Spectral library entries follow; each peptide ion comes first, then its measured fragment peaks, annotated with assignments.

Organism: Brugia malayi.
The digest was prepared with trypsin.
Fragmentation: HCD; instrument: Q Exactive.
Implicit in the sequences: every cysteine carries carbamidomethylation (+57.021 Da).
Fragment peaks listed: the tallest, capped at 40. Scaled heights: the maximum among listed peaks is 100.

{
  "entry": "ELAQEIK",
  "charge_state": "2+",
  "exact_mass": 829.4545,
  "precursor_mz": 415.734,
  "mz_array": [101.071, 102.055, 129.065, 129.102, 130.086, 141.065, 147.112, 163.991, 170.117, 175.118, 182.002, 183.076, 186.123, 197.128, 200.102, 212.102, 215.138, 225.122, 230.113, 240.097, 241.081, 258.107, 260.196, 268.164, 286.157, 294.670, 296.159, 312.117, 313.185, 329.144, 371.227, 389.238, 499.285, 500.268, 517.296, 553.258, 553.296, 571.305, 588.332, 617.322],
  "intensity_array": [11, 15, 22, 40, 48, 13, 62, 14, 9, 9, 9, 20, 12, 100, 50, 7, 57, 16, 7, 12, 10, 14, 37, 9, 7, 8, 9, 13, 9, 33, 37, 21, 10, 31, 21, 8, 10, 8, 67, 11],
  "ion": ["immonium Q", "a1", "", "y1-H2O", "y1-NH3", "", "y1", "", "", "", "", "", "", "", "AQ internal", "", "a2", "b2-H2O", "QE-CO internal", "QE-H2O internal", "", "QE internal", "y2", "", "y5-NH3 2+", "y5 2+", "b3-H2O", "", "LAQ internal", "AQE internal", "y3-H2O", "y3", "y4-H2O", "y4-NH3", "y4", "b5-H2O", "", "y5-NH3", "y5", ""]
}
ID confidence: 0.99

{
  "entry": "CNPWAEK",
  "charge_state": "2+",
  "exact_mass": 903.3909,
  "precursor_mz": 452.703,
  "mz_array": [102.055, 110.071, 116.016, 120.081, 125.071, 129.102, 130.065, 130.086, 133.043, 136.075, 139.050, 145.043, 147.112, 155.081, 156.076, 159.091, 167.045, 175.118, 184.071, 187.144, 195.076, 213.032, 225.097, 230.059, 244.110, 256.143, 258.053, 258.123, 258.144, 275.080, 276.154, 284.138, 339.140, 347.191, 354.110, 355.106, 355.176, 484.218, 533.270, 630.322],
  "intensity_array": [15, 25, 21, 25, 32, 74, 22, 48, 65, 37, 40, 38, 59, 17, 19, 28, 14, 18, 28, 25, 15, 28, 28, 89, 27, 42, 31, 14, 32, 38, 19, 39, 17, 45, 25, 14, 33, 16, 20, 100],
  "ion": ["immonium E", "", "", "", "", "y1-H2O", "", "y1-NH3", "a1", "", "", "", "y1", "", "", "immonium W", "", "", "", "", "", "", "", "", "", "", "b2-NH3", "", "y2-H2O", "b2", "y2", "", "", "y3", "", "b3-NH3", "PWA internal", "PWAE internal", "y4", "y5"]
}
ID confidence: 0.99

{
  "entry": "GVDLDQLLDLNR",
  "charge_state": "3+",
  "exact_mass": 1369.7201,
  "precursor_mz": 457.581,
  "mz_array": [110.071, 116.070, 120.080, 127.086, 129.102, 130.064, 132.080, 133.060, 136.075, 157.096, 158.091, 159.091, 170.059, 175.118, 183.112, 185.164, 199.179, 201.122, 227.174, 229.117, 244.092, 251.149, 271.174, 272.122, 272.134, 272.173, 289.160, 344.142, 357.175, 401.284, 402.243, 439.841, 517.270, 587.361, 615.378, 628.285, 630.351, 702.388, 728.462, 743.438],
  "intensity_array": [24, 9, 43, 10, 100, 11, 7, 9, 18, 21, 12, 31, 15, 56, 19, 9, 13, 72, 10, 27, 14, 9, 7, 14, 12, 25, 11, 11, 10, 17, 45, 13, 61, 12, 20, 11, 46, 17, 10, 16],
  "ion": ["", "", "", "", "a2", "", "", "", "", "b2", "y1-NH3", "", "", "y1", "", "", "LL-CO internal", "DL-CO internal", "LL internal", "DL internal", "DQ internal", "", "", "b3", "y2-NH3", "", "y2", "DLD internal", "LDQ internal", "", "y3", "", "y4", "", "", "b6", "y5", "", "", "y6"]
}
ID confidence: 0.99

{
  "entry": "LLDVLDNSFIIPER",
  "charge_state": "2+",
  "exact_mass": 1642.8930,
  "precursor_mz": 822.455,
  "mz_array": [101.071, 101.460, 115.340, 116.070, 120.080, 126.091, 136.075, 175.118, 187.106, 199.179, 202.081, 213.086, 215.102, 218.751, 218.764, 223.155, 224.699, 227.174, 229.117, 273.575, 328.184, 342.200, 343.336, 348.465, 349.148, 401.211, 413.274, 441.267, 514.295, 551.696, 554.971, 754.381, 774.441, 861.476, 951.241, 975.518, 1090.546, 1203.634, 1319.106, 1417.717],
  "intensity_array": [4, 4, 3, 4, 12, 4, 6, 28, 15, 37, 5, 5, 4, 3, 4, 3, 3, 15, 4, 4, 7, 39, 4, 4, 4, 100, 5, 16, 25, 4, 4, 4, 5, 4, 4, 11, 28, 23, 4, 14],
  "ion": ["", "", "", "", "immonium F", "", "", "y1", "DV-CO internal", "a2", "NS internal", "", "DV internal", "", "", "", "", "b2", "LD internal", "", "LDV internal", "b3", "", "", "NSF internal", "y3", "a4", "b4", "y4", "", "", "", "y6", "y7", "", "y8", "y9", "y10", "", "y12"]
}
ID confidence: 0.99